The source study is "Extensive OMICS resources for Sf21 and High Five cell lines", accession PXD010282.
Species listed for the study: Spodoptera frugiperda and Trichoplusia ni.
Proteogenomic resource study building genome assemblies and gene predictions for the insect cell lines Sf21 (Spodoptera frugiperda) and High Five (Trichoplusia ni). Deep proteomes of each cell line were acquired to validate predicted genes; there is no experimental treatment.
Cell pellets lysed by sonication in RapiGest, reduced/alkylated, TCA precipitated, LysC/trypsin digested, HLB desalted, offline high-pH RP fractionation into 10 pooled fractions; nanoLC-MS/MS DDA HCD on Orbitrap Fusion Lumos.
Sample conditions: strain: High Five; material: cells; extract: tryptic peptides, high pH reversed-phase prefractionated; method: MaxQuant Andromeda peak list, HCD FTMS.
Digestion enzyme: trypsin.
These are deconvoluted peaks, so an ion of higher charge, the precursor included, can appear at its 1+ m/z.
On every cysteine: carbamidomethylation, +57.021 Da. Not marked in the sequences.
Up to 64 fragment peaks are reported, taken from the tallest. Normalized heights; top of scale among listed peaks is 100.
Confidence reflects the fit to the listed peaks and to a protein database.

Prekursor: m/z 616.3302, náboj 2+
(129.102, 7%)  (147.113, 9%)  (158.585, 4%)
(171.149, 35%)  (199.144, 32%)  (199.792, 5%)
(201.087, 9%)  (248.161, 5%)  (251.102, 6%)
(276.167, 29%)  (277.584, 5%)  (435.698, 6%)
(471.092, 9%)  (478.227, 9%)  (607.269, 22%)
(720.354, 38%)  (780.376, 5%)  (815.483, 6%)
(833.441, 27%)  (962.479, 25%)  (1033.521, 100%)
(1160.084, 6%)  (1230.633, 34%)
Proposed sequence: VVAELLESDTR
ID confidence: 99%
Mass error: +0.2 ppm
Backbone bonds with an ion: 7 of 10
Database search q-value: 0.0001
Neutral mass: 1230.646 Da
Peaks accounted for: {"a2": 171.149, "b2": 199.144, "internal AE": 201.087, "y2": 276.167, "y4": 478.227, "y5": 607.269, "y6": 720.354, "y7": 833.441, "y8": 962.479, "y9": 1033.521}